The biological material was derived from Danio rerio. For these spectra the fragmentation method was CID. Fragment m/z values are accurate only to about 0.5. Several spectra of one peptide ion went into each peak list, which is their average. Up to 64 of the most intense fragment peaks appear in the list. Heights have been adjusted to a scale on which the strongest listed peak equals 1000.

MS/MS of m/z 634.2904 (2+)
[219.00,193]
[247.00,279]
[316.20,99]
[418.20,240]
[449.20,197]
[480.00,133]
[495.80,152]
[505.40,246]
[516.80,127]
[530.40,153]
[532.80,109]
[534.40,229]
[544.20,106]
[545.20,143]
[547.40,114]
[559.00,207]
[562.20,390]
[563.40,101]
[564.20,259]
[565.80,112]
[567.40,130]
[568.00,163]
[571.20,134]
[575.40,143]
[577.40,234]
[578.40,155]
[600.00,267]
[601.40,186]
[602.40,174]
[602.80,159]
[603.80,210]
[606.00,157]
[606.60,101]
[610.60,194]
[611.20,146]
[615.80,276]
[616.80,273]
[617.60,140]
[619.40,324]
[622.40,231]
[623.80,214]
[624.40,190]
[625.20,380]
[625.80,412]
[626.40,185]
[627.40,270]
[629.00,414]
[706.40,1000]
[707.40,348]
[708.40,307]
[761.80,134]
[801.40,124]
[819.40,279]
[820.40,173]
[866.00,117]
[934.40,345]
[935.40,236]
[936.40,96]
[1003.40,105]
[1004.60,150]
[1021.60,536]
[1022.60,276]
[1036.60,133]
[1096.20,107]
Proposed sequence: M[+15.9949]VSDISNSWGR
How sure: very strong, 99%
Modifications: oxidation on M1
Molecular formula: C52H82N16O19S
Calculated mass: 1266.5663 Da
Matched intensity: 43%
Cleavages seen: 8 of 10
Order not shown by the fragments: M1-V2, G10-R11
Peak identities:
[219.00,193] "a2"
[247.00,279] "b2"
[316.20,99] "b3-18"
[418.20,240] "y3"
[449.20,197] "b4"
[480.00,133] "none"
[495.80,152] "none"
[505.40,246] "y4"
[516.80,127] "none"
[530.40,153] "none"
[532.80,109] "none"
[534.40,229] "none"
[544.20,106] "b5-18"
[545.20,143] "none"
[547.40,114] "none"
[559.00,207] "none"
[562.20,390] "b5"
[563.40,101] "none"
[564.20,259] "none"
[565.80,112] "none"
[567.40,130] "none"
[568.00,163] "none"
[571.20,134] "none"
[575.40,143] "none"
[577.40,234] "none"
[578.40,155] "none"
[600.00,267] "none"
[601.40,186] "none"
[602.40,174] "none"
[602.80,159] "none"
[603.80,210] "none"
[606.00,157] "none"
[606.60,101] "none"
[610.60,194] "none"
[611.20,146] "none"
[615.80,276] "none"
[616.80,273] "none"
[617.60,140] "none"
[619.40,324] "y5"
[622.40,231] "none"
[623.80,214] "none"
[624.40,190] "none"
[625.20,380] "precursor-18^2+"
[625.80,412] "none"
[626.40,185] "none"
[627.40,270] "none"
[629.00,414] "none"
[706.40,1000] "y6"
[707.40,348] "y6 iso1"
[708.40,307] "none"
[761.80,134] "none"
[801.40,124] "y7-18"
[819.40,279] "y7"
[820.40,173] "y7 iso1"
[866.00,117] "none"
[934.40,345] "y8"
[935.40,236] "y8 iso1"
[936.40,96] "none"
[1003.40,105] "y9-18"
[1004.60,150] "none"
[1021.60,536] "y9"
[1022.60,276] "y9 iso1"
[1036.60,133] "b9"
[1096.20,107] "none"